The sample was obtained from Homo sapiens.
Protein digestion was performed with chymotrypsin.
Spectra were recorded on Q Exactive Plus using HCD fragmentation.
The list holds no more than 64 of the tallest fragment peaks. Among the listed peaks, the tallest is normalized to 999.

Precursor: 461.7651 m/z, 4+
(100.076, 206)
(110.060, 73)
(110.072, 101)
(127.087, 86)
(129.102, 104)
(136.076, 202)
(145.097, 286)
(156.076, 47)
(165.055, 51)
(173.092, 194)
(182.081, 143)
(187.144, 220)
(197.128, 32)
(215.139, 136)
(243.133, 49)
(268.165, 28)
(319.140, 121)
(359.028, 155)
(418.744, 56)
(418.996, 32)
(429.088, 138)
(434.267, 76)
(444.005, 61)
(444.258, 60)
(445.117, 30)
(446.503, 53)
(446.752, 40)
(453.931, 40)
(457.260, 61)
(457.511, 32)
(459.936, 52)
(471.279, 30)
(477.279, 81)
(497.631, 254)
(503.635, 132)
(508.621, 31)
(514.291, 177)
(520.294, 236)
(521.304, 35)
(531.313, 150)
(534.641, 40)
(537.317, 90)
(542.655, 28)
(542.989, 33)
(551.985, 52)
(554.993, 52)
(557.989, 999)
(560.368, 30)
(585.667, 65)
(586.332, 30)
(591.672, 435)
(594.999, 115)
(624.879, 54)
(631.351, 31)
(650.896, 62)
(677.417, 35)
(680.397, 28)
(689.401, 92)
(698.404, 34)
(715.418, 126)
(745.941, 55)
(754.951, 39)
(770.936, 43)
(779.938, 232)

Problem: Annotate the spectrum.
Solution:
110.07,H immonium
136.08,Y immonium
145.10,a(2)
173.09,b(2)
182.08,y(1)
187.14,internal TL-CO
197.13,internal TL-H2O
215.14,internal TL
243.13,internal LE
268.17,b(3)-H2O
319.14,y(2)
418.74,y(13)++++
419.00,y(13)++++ iso1
434.27,y(10)+++
444.01,y(14)++++
444.26,y(14)++++ iso1
457.26,p-H2O++++
457.51,p-NH3++++
477.28,y(11)+++
520.29,y(12)+++
554.99,b(14)+++
557.99,y(13)+++
591.67,y(14)+++
631.35,y(5)
650.90,y(10)++
698.40,b(12)-NH3++
715.42,y(11)++
770.94,y(12)-H2O++
779.94,y(12)++

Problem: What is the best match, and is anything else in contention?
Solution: ATLEEKRKEKAKIHY
Certainty: firm